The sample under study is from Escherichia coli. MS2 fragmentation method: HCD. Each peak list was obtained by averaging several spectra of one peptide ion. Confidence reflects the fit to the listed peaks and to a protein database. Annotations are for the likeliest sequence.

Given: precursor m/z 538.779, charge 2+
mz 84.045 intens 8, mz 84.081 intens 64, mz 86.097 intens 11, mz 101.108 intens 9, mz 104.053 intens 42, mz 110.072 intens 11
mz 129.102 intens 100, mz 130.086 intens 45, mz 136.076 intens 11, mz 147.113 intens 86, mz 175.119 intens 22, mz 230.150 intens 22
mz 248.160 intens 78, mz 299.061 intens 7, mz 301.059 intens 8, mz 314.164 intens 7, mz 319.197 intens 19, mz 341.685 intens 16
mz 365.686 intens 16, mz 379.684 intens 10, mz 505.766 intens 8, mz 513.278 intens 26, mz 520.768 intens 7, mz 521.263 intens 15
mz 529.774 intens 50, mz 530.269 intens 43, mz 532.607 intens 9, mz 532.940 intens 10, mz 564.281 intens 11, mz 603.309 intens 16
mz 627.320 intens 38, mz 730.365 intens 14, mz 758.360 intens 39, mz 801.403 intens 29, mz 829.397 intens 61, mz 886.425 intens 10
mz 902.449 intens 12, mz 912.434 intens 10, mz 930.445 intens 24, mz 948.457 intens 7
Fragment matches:
imm Q-NH3	84.045
imm K-NH3	84.081
imm L/I	86.097
imm K	101.108
imm M	104.053
y1-H2O+	129.102
y1-NH3+	130.086
y1+	147.113
y2-H2O+	230.150
y2+	248.160
b5++	314.164
y3+	319.197
b6++	379.684
b4+	513.278
precursor-H2O++	529.774
precursor-NH3++	530.269
y5+	564.281
b5+	627.320
a6+	730.365
b6+	758.360
a7+	801.403
b7+	829.397
a8+	902.449
b8-H2O+	912.434
b8+	930.445
Best hit: QRLDNMATK
Probability correct: 98%
Intensity explained: 83%; Species: Escherichia coli; Residues whose order the peaks leave open: Q1-D4